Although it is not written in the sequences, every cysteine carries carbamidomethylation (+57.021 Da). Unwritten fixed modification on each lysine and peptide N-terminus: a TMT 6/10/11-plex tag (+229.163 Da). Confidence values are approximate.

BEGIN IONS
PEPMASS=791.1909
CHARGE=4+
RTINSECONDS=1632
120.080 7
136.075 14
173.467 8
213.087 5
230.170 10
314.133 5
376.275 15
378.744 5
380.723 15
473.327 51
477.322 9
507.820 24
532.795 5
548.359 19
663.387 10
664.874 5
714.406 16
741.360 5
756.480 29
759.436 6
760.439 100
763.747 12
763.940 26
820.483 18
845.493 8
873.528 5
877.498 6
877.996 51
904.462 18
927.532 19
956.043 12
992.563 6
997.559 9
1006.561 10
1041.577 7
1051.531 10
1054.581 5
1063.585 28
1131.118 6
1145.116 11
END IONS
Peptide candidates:
- GEQLKPGCVVIDVGTNYIPDATK: 99%
Elemental formula: C132[13C]12H236N31[15N]3O42S
Calculated monoisotopic mass: 3160.7411 Da
Precursor mass error: -2.1 ppm
Backbone bonds with an ion: 16 of 22
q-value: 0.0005
Protein: C-1-tetrahydrofolate synthase, cytoplasmic (CTHT_0045900, G0S9H4)
Precursor neutral mass: 3160.734 Da
Residues the ladder does not order: G1-K5, P6-C8
Peak labels: imm Y 136.075 | internal-PD 213.087 | cleaved tag 230.170 | y1+ 376.275 | y5++ 380.723 | y2+ 477.322 | b5++ 507.820 | y3+ 548.359 | y4+ 663.387 | b8++ 664.874 | b9++ 714.406 | y5+ 760.439 | b10++ 763.940 | b11++ 820.483 | y6+ 873.528 | b12++ 877.996 | b13++ 927.532 | b14++ 956.043 | b15-H2O++ 997.559 | b15++ 1006.561 | b16-H2O++ 1054.581 | b16++ 1063.585 | b17++ 1145.116

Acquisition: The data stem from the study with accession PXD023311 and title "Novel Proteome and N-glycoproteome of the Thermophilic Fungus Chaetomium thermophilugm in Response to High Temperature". The sample originates from Thermochaetoides thermophila. Digestion of the proteins employed trypsin. Spectra from Q Exactive Plus, fragmentation method HCD.